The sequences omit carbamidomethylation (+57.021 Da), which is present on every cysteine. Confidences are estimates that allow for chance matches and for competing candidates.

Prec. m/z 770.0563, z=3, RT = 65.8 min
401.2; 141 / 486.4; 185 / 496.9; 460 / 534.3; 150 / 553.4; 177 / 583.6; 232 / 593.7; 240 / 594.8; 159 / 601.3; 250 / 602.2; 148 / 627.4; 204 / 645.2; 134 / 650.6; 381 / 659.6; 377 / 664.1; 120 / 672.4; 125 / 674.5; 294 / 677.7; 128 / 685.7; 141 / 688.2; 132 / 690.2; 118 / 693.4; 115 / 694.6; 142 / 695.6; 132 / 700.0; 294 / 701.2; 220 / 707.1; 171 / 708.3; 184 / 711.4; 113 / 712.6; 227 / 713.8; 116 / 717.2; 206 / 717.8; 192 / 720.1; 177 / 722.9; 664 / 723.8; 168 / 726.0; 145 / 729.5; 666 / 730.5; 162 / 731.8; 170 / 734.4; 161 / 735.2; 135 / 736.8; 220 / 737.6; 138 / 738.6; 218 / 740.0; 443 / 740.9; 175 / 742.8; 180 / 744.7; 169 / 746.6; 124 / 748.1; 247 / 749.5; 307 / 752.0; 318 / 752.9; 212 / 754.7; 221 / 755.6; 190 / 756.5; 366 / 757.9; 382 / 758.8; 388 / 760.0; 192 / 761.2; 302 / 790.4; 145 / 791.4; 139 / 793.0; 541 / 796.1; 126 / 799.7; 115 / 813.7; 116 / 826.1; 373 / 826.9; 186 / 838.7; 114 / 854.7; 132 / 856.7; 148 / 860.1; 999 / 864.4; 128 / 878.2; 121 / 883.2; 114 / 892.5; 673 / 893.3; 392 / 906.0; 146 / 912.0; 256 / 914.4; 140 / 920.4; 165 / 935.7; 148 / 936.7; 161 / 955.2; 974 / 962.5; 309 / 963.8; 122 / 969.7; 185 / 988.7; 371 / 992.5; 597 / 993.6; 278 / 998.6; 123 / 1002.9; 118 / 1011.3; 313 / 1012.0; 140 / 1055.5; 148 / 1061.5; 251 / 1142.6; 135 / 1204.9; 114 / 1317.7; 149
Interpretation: AHPSILDSVM[+15.9949]VSYYGADTPLR (99%)
Modifications: oxidation on M10
Chemical formula: C102H158N26O33S
Precursor error: +11.5 ppm
Explained intensity: 20%
Bonds covered: 13 of 20
Precursor neutral mass: 2307.147 Da
Residues whose order the peaks leave open: A1-D7, L20-R21
Assigned peaks: 486.4 y4, 601.3 y5, 672.4 y6, 729.5 y7, 892.5 y8, 1055.5 y9, 1142.6 y10, 744.7 y13++, 734.4 b7, 920.4 b9, 534.3 b10++, 627.4 b12++, 790.4 b14++, 854.7 b16++, 912.0 b17++, 962.5 b18++, 1011.3 b19++, 730.5 y7 iso1, 893.3 y8 iso1

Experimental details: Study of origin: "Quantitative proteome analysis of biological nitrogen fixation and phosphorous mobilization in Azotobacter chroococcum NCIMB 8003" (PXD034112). Sample details: organism: Azotobacter chroococcum; strain: NCIMB 8003; material: cells. Digestion protease: trypsin. Measured on Orbitrap Fusion (CID). Fragment m/z values are accurate only to about 0.5.